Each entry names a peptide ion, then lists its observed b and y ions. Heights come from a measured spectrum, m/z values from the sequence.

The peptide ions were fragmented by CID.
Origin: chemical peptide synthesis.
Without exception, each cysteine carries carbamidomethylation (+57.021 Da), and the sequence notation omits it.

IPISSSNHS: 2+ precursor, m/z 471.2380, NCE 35
211.144;12 <b2>
243.109;1 <y2>
324.228;4 <b3>
357.152;2 <y3>
366.170;4 <y7 2+>
411.260;4 <b4>
414.696;100 <y8 2+>
418.717;29 <b8 2+>
444.184;4 <y4>
531.216;9 <y5>
618.248;23 <y6>
699.367;4 <b7>
731.332;15 <y7>
828.385;9 <y8>
836.426;1 <b8>

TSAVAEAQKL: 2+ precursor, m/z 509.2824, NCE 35
189.087;14 <b2>
260.197;46 <y2>
330.190;2 <y6 2+>
359.193;39 <b4>
379.724;1 <y7 2+>
388.255;8 <y3>
415.243;9 <y8 2+>
430.230;17 <b5>
443.735;36 <b9 2+>
458.759;3 <y9 2+>
459.293;21 <y4>
559.272;42 <b6>
588.335;33 <y5>
630.309;10 <b7>
659.372;100 <y6>
758.368;69 <b8>
829.478;46 <y8>
886.463;27 <b9>
916.510;2 <y9>

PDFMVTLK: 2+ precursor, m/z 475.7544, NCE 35
147.113;4 <y1>
213.087;35 <b2>
230.660;3 <y4 2+>
260.197;6 <y2>
360.155;15 <b3>
361.245;18 <y3>
369.715;2 <y6 2+>
427.228;3 <y7 2+>
460.313;21 <y4>
491.196;5 <b4>
590.264;9 <b5>
591.353;29 <y5>
691.312;4 <b6>
738.422;100 <y6>
804.396;4 <b7>
853.449;44 <y7>

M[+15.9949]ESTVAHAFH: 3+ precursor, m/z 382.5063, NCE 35
156.077;6 <y1>
187.595;6 <y3 2+>
256.124;18 <y4 2+>
277.085;18 <b2>
291.643;24 <y5 2+>
341.177;12 <y6 2+>
364.117;65 <b3>
374.182;29 <y3>
391.701;18 <y7 2+>
435.217;100 <y8 2+>
465.165;12 <b4>
495.721;6 <b9 2+>
499.738;24 <y9 2+>
511.241;6 <y4>
582.278;12 <y5>

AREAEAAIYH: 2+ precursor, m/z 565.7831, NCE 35
228.146;2 <b2>
319.140;27 <y2>
350.175;2 <b7 2+>
357.188;1 <b3>
406.717;1 <b8 2+>
428.225;1 <b4>
432.224;8 <y3>
452.214;2 <y8 2+>
488.248;3 <b9 2+>
503.261;3 <y4>
530.265;2 <y9 2+>
557.268;18 <b5>
574.298;3 <y5>
628.305;3 <b6>
699.342;20 <b7>
774.378;3 <y7>
812.426;76 <b8>
903.421;2 <y8>
975.489;100 <b9>

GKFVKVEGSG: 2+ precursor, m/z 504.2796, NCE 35
163.071;2 <y2>
186.124;25 <b2>
220.093;2 <y3>
288.653;3 <y6 2+>
333.192;13 <b3>
349.135;3 <y4>
394.737;3 <b7 2+>
411.721;2 <y8 2+>
423.248;2 <b8 2+>
432.261;22 <b4>
448.204;5 <y5>
466.764;5 <b9 2+>
475.769;6 <y9 2+>
560.355;6 <b5>
576.299;24 <y6>
659.424;11 <b6>
675.367;41 <y7>
788.466;11 <b7>
822.436;100 <y8>
845.488;4 <b8>